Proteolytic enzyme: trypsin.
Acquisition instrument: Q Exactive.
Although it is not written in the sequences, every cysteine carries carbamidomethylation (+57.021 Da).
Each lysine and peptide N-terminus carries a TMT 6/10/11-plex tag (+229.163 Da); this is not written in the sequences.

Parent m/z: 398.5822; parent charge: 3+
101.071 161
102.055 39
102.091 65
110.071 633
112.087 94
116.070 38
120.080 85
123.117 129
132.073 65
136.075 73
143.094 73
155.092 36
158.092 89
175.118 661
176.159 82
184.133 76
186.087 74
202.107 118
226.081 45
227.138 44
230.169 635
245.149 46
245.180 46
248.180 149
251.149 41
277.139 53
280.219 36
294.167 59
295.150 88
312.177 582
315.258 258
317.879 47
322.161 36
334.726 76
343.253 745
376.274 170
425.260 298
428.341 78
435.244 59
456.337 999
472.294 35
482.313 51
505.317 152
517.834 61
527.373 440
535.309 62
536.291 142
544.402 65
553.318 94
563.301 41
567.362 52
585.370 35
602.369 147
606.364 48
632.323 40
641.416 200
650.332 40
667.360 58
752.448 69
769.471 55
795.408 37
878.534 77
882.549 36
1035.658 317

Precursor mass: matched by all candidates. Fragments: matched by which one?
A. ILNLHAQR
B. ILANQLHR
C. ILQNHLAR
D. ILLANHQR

B, which is ILANQLHR. b and y ions with a match: 3 for A, 11 for B, 3 for C and 3 for D.

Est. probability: 0.99
Identified fragments: 101.07: Q immonium, 110.07: H immonium, 112.09: R-NH3 immonium, 158.09: y1-NH3, 175.12: y1, 186.09: int(AN), 230.17: tag ion, 251.15: int(LH), 294.17: y2-H2O, 295.15: y2-NH3, 312.18: y2, 315.26: a1, 343.25: b1, 425.26: y3, 428.34: a2, 456.34: b2, 527.37: b3, 535.31: y4-H2O, 536.29: y4-NH3, 553.32: y4, 641.42: b4, 650.33: y5-NH3, 667.36: y5, 752.45: b5-NH3, 769.47: b5, 882.55: b6